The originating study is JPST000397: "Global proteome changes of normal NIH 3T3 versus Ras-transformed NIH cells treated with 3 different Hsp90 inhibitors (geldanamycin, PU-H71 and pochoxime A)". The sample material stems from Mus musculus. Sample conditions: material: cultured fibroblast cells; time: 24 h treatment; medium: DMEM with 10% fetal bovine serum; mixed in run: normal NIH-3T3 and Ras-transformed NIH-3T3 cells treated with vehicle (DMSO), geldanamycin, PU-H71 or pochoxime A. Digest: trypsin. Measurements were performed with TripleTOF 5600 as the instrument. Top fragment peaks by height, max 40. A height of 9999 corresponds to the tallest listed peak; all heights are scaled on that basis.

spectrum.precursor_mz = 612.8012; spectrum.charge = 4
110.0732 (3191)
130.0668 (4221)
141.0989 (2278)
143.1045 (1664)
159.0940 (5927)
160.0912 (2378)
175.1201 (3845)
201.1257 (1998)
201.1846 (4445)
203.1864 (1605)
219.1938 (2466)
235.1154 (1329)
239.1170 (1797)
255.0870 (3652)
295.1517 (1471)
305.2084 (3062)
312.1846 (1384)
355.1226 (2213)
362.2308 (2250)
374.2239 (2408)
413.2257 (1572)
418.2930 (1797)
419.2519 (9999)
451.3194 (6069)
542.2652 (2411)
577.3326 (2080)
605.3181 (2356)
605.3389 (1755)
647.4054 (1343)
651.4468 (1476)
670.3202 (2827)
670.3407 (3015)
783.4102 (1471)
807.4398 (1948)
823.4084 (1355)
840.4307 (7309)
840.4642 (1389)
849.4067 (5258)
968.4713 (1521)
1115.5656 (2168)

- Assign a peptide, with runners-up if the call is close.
  [iTRAQ8plex]-NWEDLQQDFQGIQETHR (0.99)

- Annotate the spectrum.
  immonium H = 110.0732; immonium W = 159.0940; y1 = 175.1201; y2-NH3 = 295.1517; y3 = 413.2257; b1 = 419.2519; y4 = 542.2652; a2 = 577.3326; b2 = 605.3389; y5 = 670.3202; y6 = 783.4102; y7-NH3 = 823.4084; y7 = 840.4307; b4 = 849.4067; y9 = 1115.5656

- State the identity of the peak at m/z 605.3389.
  The peak at m/z 605.3389 belongs to b2, i.e. the first 2 residues (NW), charge 1+.